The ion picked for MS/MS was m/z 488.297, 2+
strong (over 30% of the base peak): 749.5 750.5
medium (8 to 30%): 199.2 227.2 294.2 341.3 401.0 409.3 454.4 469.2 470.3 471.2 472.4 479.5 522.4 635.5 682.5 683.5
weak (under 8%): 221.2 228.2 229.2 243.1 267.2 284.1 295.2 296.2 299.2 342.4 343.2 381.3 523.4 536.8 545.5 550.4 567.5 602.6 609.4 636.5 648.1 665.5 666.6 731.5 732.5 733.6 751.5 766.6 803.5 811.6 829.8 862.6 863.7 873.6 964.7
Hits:
  LLNLLDFK (99%)
Mods: none | Calculated mass: 974.5801 Da | Share of listed intensity explained: 67% | Cleavages seen: 6 of 7 | Neutral mass: 974.579 Da | Order not shown by the fragments: F7-K8
Identified fragments:
199.2  a2+
227.2  b2+
294.2  y2+
341.3  b3+
409.3  y3+
454.4  b4+
479.5  precursor-H2O++
522.4  y4+
523.4  y4+ isotope
550.4  b5-NH3+
567.5  b5+
635.5  y5+
636.5  y5+ isotope
665.5  b6-NH3+
682.5  b6+
731.5  y6-H2O+
749.5  y6+
750.5  y6+ isotope
862.6  y7+
863.7  y7+ isotope

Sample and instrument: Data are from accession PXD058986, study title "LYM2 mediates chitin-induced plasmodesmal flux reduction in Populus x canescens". organism=Populus tremula x Populus alba. Proteins were proteolysed with trypsin. Spectrometer: LTQ Orbitrap Velos. Fragment tolerance: 0.5 m/z.